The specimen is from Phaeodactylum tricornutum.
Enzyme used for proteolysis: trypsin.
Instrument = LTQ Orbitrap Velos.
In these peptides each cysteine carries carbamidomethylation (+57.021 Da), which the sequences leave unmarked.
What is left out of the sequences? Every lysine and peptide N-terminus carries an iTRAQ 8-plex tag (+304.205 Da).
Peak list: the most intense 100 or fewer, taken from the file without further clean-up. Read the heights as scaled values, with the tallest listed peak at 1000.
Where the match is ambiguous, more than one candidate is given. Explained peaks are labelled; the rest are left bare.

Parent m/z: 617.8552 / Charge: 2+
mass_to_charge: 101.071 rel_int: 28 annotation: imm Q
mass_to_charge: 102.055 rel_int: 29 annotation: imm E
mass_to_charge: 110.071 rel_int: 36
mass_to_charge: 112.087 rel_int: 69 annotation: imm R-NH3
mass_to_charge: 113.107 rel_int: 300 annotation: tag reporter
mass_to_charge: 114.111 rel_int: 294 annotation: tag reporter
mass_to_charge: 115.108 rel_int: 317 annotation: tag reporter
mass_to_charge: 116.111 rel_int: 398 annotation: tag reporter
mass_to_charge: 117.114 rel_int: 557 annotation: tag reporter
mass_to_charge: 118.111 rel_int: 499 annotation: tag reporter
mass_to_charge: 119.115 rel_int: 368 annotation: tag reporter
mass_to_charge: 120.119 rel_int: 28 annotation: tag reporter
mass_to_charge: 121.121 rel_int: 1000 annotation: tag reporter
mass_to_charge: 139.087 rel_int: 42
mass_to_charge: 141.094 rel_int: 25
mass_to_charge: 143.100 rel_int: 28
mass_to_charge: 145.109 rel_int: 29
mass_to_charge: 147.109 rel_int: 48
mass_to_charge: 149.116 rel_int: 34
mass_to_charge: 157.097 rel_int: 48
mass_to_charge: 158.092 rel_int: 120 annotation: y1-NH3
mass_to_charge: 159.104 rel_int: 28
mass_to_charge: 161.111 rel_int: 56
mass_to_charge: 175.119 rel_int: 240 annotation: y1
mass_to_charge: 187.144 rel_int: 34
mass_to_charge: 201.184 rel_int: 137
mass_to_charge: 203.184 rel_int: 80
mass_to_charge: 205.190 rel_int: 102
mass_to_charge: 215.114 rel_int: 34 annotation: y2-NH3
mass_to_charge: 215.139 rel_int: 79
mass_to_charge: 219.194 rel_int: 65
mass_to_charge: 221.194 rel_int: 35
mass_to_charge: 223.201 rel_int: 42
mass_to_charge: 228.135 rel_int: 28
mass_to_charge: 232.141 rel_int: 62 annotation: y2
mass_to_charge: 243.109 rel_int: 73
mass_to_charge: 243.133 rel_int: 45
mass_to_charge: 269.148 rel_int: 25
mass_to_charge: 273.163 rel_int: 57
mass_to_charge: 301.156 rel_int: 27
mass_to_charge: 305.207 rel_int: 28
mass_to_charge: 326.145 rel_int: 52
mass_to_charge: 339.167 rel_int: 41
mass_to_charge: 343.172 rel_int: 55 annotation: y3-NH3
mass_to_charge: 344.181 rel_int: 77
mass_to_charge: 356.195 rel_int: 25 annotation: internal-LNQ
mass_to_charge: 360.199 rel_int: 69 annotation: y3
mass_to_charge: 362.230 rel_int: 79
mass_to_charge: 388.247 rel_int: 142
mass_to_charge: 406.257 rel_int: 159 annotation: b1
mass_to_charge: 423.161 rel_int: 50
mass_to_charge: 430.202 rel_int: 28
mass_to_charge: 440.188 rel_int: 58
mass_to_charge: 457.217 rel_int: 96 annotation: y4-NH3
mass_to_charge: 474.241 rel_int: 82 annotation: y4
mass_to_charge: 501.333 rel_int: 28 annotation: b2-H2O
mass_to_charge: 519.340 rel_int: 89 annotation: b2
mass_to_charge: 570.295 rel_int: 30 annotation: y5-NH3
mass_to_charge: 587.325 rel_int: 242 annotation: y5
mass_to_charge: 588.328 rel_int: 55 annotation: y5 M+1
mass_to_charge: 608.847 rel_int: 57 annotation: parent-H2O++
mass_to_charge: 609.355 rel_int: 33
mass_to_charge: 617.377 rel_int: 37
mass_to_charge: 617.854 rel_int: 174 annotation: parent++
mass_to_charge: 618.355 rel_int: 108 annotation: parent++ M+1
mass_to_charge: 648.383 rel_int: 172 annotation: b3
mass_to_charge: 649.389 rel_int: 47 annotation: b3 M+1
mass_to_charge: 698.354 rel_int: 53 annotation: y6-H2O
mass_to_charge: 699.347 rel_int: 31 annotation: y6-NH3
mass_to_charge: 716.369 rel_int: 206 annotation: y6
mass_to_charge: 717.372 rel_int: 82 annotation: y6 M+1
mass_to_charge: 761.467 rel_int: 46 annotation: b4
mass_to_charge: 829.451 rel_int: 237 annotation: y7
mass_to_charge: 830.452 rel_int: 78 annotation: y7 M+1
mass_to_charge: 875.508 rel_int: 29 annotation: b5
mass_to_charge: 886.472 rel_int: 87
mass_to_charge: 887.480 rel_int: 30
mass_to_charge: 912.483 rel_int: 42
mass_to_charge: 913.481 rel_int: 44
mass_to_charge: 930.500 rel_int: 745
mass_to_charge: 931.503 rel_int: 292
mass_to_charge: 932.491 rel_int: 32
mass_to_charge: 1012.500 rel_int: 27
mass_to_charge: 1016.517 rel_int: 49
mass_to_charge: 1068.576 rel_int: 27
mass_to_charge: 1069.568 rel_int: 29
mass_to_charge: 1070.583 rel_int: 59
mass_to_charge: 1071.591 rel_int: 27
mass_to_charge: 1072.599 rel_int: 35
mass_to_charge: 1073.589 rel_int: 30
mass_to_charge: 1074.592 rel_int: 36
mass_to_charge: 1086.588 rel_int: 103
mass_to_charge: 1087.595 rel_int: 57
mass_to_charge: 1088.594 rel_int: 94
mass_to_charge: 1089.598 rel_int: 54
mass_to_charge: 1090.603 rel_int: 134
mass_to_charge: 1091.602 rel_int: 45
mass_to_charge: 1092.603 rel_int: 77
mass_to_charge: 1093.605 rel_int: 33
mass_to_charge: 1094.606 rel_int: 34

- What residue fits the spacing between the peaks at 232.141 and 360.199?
  Difference 128.058, in line with glutamine (Q) (residue mass 128.059).

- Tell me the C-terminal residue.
  R, arginine.

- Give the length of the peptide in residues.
  Peptide length = 8 residues.

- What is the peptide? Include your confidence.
  TIELNQGR
Estimated probability: 99%